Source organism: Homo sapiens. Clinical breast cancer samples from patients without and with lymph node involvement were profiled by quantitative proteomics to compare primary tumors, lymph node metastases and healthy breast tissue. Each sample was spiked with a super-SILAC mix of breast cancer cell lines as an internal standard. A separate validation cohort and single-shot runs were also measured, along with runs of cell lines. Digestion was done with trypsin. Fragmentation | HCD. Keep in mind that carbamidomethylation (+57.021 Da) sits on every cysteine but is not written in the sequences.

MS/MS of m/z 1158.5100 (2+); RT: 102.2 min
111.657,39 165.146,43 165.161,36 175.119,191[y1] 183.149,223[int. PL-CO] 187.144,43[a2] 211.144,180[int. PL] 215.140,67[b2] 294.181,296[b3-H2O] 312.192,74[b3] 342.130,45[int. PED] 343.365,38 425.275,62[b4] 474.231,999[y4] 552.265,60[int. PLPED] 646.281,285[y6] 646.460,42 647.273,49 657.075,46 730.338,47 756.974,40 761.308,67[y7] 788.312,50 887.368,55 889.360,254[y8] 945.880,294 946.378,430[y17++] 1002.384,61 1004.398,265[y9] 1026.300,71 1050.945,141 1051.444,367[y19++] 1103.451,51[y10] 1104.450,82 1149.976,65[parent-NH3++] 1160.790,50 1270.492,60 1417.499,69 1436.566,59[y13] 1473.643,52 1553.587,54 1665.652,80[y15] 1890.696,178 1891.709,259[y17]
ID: LTPLPEDNSMN(+0.98)VDQDGDPSDR, probability 80%; alternatively LTPLPEDNSMNVDQDGDPSDR with an M+1 precursor, probability 5%; alternatively anything else, probability 15%
The extra dalton could be deamidation or an isotope peak.
Taxon: Homo sapiens | Observed mass: 2315.005 Da